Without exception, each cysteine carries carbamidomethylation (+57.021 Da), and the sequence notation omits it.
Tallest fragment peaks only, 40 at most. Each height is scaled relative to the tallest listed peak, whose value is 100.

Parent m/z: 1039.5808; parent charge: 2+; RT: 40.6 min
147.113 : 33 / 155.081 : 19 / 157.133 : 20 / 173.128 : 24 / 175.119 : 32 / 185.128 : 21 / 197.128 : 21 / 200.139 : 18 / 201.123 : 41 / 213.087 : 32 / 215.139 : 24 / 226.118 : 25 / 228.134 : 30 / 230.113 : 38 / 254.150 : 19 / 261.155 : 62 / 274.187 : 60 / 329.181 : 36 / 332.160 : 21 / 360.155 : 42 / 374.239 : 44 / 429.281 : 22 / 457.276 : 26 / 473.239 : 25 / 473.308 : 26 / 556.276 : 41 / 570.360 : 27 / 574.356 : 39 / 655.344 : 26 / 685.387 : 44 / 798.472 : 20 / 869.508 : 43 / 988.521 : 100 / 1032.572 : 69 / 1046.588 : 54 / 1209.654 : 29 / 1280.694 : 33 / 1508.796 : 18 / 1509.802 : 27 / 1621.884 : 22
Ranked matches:
1. KTQVLDIAYPDFITVLNK, probability 99%
Mods: none
Theoretical neutral mass: 2077.1459 Da
Precursor error: +0.5 ppm
Matched intensity: 76%
Cleavages seen: 11 of 17
Observed mass: 2077.147 Da
Ions assigned: 147.113 -> y1; 261.155 -> y2; 374.239 -> y3; 473.308 -> y4; 574.356 -> y5; 1046.588 -> y9; 1209.654 -> y10; 1280.694 -> y11; 1508.796 -> y13; 1621.884 -> y14; 457.276 -> b4; 570.360 -> b5; 685.387 -> b6; 798.472 -> b7; 869.508 -> b8; 1032.572 -> b9; 429.281 -> a4; 157.133 -> internal-IA-CO; 173.128 -> internal-TV-CO; 185.128 -> internal-IA; 197.128 -> internal-IT-H2O; 200.139 -> internal-QV-CO; 201.123 -> internal-TV; 213.087 -> internal-PD; 215.139 -> internal-IT; 228.134 -> internal-QV; 230.113 -> internal-TQ; 329.181 -> internal-TQV; 332.160 -> internal-AYP; 360.155 -> internal-PDF; 473.239 -> internal-PDFI; 1509.802 -> y13 iso1

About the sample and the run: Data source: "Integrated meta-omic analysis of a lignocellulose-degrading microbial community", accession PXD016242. The sample: organism: SEM1b microbial consortium (Ruminiclostridium thermocellum, Coprothermobacter proteolyticus, Methanothermobacter thermautotrophicus and others); material: cells from culture; medium: spruce cellulose medium; time: 18 h. The digestion used trypsin. Instrument = Q Exactive; fragmentation = HCD.